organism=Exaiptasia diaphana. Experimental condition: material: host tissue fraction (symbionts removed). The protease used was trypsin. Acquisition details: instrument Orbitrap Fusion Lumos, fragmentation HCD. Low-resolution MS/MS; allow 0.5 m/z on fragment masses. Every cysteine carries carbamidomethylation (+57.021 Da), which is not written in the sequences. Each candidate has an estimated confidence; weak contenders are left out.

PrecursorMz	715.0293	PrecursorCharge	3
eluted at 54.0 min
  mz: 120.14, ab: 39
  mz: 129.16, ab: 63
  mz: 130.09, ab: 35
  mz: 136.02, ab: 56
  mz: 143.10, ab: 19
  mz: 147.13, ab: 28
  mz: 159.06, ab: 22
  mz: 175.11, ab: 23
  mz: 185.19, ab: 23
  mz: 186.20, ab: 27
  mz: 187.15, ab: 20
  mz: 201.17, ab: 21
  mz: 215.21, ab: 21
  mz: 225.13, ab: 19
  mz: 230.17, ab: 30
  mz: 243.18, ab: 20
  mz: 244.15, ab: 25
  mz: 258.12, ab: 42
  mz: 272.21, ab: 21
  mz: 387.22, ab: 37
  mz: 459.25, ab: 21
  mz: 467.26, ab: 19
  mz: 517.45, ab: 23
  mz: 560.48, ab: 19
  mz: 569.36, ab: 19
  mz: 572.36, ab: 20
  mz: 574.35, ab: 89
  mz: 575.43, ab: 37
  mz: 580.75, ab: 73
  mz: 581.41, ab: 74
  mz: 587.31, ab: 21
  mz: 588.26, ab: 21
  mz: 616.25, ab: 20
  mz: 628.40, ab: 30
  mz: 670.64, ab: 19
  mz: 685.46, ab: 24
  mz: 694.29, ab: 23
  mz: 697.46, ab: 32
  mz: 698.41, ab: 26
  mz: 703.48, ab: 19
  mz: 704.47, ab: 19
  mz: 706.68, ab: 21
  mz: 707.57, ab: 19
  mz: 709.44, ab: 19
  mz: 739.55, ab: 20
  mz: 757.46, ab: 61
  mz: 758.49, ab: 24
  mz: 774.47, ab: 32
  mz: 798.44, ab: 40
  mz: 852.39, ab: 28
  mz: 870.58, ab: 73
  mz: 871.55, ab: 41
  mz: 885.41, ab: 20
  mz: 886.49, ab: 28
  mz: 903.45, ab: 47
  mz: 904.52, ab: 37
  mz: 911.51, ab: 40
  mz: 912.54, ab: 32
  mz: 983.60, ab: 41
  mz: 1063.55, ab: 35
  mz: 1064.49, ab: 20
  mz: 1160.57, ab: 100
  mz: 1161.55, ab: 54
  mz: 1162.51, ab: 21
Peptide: GKLSELEIIPCEAEPCGLK, probability 99%
Mods: only the fixed ones
Formula: C92H155N23O31S2
Theoretical neutral mass: 2142.0701 Da
Precursor mass error: -1.9 ppm
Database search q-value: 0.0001
Neutral mass: 2142.066 Da
Order not shown by the fragments: G1-K2, L3-E5, P15-L18
Matched peaks:
y10	1160.57
y5	574.35
y10++	580.75
b8	870.58
y1-H2O	129.16
b7	757.46
y10 isotope	1161.55
y8	903.45
b5++	258.12
b8 isotope	871.55
b9	983.60
y5 isotope	575.43
y9	1063.55
y7	774.47
b6	628.40
y8-NH3	886.49
y1	147.13
b2	186.20
y12++	694.29
y4-H2O	459.25
y8-H2O	885.41
y2-NH3	243.18
y9 isotope	1064.49
precursor-H2O+++	709.44
y6	703.48